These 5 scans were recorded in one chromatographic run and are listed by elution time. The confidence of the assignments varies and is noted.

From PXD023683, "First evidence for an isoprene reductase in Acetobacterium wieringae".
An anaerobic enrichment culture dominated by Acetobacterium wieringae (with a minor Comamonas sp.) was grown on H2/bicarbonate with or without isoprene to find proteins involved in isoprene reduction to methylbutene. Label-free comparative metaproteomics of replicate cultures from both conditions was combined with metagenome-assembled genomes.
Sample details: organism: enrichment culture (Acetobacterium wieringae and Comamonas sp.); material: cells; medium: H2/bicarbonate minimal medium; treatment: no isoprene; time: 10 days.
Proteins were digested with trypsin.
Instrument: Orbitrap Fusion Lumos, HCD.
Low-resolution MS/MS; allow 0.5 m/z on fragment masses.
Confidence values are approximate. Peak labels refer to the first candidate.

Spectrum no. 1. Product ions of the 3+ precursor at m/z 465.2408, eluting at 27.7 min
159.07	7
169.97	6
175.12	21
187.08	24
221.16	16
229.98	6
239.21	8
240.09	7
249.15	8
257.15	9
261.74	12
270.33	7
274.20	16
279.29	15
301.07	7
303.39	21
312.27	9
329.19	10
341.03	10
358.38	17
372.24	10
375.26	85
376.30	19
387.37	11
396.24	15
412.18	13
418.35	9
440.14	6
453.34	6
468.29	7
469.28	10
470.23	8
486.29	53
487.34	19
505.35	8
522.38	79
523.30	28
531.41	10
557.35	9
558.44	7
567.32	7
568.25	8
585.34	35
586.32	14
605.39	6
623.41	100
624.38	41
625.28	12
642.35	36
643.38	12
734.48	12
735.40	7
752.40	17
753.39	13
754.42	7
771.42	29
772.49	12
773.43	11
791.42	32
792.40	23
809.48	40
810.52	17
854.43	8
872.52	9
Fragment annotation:
175.12	y1
239.21	b2-H2O
257.15	b2
261.74	y4++
274.20	y2
312.27	y5++
372.24	b3
375.26	y3
376.30	y3 M+1
412.18	b4-NH3
468.29	b5-H2O
469.28	b5-NH3
486.29	b5
487.34	b5 M+1
505.35	y4-NH3
522.38	y4
523.30	y4 M+1
567.32	b6-H2O
585.34	b6
586.32	b6 M+1
605.39	y5-H2O
623.41	y5
624.38	y5 M+1
642.35	b7
643.38	b7 M+1
752.40	y6
771.42	b8
772.49	b8 M+1
809.48	y7
810.52	y7 M+1
854.43	b9-H2O
872.52	b9
Assignment: KQN[+0.9840]GGVGETFTVR
ID confidence: 0.95
Chemical formula: C59H96N18O21
Calculated mass: 1392.6997 Da
Precursor mass error: +0.6 ppm
Intensity explained: 68%
Order not fixed by the main ion series: K1-Q2

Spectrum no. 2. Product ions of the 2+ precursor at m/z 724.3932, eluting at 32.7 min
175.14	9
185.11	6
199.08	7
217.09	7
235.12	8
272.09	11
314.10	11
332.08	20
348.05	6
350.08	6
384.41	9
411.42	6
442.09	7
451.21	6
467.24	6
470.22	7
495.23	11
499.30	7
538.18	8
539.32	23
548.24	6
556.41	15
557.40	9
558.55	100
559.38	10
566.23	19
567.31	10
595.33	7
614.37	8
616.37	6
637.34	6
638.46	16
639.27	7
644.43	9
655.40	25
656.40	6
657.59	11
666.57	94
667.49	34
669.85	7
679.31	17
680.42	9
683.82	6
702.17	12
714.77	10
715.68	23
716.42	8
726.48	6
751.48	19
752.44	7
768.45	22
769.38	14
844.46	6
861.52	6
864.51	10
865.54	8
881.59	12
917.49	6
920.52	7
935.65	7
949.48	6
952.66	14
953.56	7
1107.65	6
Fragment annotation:
175.14	y1
199.08	b2-H2O
217.09	b2
272.09	y2
314.10	b3-H2O
332.08	b3
467.24	a4
495.23	b4
499.30	y4
538.18	a5
539.32	y5-NH3
548.24	b5-H2O
556.41	y5
558.55	y10++
566.23	b5
638.46	y6-NH3
639.27	y6-NH3 M+1
655.40	y6
656.40	y6 M+1
666.57	y12++
679.31	b6
680.42	b6 M+1
714.77	parent-H2O++
751.48	y7-NH3
752.44	y7-NH3 M+1
768.45	y7
769.38	y7 M+1
864.51	y8-NH3
881.59	y8
920.52	a9
935.65	y9-NH3
952.66	y9
953.56	y9 M+1
Assignment: DTDYALLVGARPR picked at isotope +1
ID confidence: 0.99
Chemical formula: C63H103N19O20
Calculated mass: 1445.7627 Da
Intensity explained: 68%
Order not fixed by the main ion series: A10-R11

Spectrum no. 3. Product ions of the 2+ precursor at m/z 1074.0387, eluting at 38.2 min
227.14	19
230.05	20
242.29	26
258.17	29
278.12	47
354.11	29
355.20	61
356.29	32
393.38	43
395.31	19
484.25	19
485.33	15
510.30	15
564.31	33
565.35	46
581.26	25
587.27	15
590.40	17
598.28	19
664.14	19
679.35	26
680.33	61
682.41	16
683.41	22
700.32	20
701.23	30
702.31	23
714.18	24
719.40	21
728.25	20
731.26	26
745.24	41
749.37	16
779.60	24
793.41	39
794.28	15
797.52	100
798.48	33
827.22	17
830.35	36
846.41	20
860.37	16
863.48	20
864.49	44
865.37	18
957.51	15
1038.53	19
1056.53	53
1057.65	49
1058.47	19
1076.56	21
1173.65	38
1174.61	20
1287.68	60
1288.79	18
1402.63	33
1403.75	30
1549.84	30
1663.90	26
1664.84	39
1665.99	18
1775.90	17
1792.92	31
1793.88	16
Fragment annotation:
227.14	b2
278.12	y2
355.20	b3
393.38	y3
484.25	b4
565.35	y5
581.26	b5-NH3
587.27	y11++
598.28	b5
680.33	y6
728.25	b6-NH3
745.24	b6
793.41	y7
794.28	y7 M+1
846.41	y8-H2O
860.37	b7
864.49	y8
865.37	y8 M+1
957.51	b8-NH3
1173.65	y11
1174.61	y11 M+1
1287.68	y12
1288.79	y12 M+1
1402.63	y13
1403.75	y13 M+1
1549.84	y14
1663.90	y15
1775.90	y16-NH3
1792.92	y16
1793.88	y16 M+1
Assignment: ILQENFDNVPIALDTAN[+0.9840]MK
ID confidence: 0.50
Alternatives: LLQENFDNVPIALDTAN[+0.9840]MK 0.50
The sequence fits with Ile and with Leu.

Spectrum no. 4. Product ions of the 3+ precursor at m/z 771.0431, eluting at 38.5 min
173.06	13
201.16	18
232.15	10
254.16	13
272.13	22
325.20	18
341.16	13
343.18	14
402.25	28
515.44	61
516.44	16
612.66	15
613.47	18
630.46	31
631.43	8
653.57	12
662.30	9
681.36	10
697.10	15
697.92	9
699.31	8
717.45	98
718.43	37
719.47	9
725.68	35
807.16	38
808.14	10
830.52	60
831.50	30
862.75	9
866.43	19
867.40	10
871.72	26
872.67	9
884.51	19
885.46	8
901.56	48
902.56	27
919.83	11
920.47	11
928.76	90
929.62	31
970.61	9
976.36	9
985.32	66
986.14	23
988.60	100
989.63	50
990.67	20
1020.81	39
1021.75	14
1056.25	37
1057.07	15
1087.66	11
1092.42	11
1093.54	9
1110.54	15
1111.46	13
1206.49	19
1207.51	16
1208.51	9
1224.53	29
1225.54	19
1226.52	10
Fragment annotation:
173.06	a2 or y3++
201.16	b2
232.15	y2
254.16	b3-H2O
272.13	b3
325.20	b4-H2O
343.18	b4
402.25	y4
515.44	y5
516.44	y5 M+1
630.46	y6
631.43	y6 M+1
653.57	b12-H2O++
662.30	b12++
681.36	b7-H2O
697.10	b13-H2O++
699.31	b7
717.45	y7
718.43	y7 M+1
725.68	y14++
807.16	y15++
830.52	y8
831.50	y8 M+1
871.72	y16++
884.51	y9-NH3
885.46	y9-NH3 M+1
901.56	y9
902.56	y9 M+1
928.76	y17++
970.61	y10-H2O
985.32	y18++
988.60	y10
989.63	y10 M+1
1020.81	y19++
1056.25	y20++
1087.66	y11
1092.42	b10-H2O
1110.54	b10
1111.46	b10 M+1
1224.53	b11
1225.54	b11 M+1
Assignment: EAAALNEYPENVSALSDLGIGR, carrying a sodium ion in place of a proton (+21.982 Da) at an undetermined site
ID confidence: 0.90

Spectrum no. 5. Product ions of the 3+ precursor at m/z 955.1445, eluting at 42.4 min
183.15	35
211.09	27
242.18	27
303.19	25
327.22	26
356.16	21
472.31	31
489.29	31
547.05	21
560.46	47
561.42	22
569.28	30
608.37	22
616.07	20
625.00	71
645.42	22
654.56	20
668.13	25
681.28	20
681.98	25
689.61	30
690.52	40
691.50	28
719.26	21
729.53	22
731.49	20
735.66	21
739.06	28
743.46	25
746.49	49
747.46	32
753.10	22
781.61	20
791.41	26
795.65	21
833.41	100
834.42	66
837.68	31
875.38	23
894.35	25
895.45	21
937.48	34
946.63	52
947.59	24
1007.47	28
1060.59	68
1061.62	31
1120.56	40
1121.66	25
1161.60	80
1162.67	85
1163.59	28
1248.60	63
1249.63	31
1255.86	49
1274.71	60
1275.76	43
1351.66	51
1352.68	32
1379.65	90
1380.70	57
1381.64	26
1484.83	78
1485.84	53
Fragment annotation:
242.18	b3
303.19	y3
472.31	y4-NH3
489.29	y4
560.46	y5
561.42	y5 M+1
681.28	b13-H2O++
690.52	b13++
739.06	b14++
746.49	y7
795.65	b15++
833.41	y8
834.42	y8 M+1
946.63	y9
947.59	y9 M+1
1007.47	b10
1060.59	y10
1061.62	y10 M+1
1120.56	b11
1121.66	b11 M+1
1161.60	y11
1162.67	y21++
1248.60	b12
1249.63	b12 M+1
1274.71	y12
1275.76	y12 M+1
1379.65	b13
1380.70	b13 M+1
1484.83	y14
1485.84	y14 M+1
Assignment: LAGLGQNDESLQMPIITNISGEAWGVK + a sodium ion in place of a proton (+21.982 Da) (site open)
ID confidence: 0.90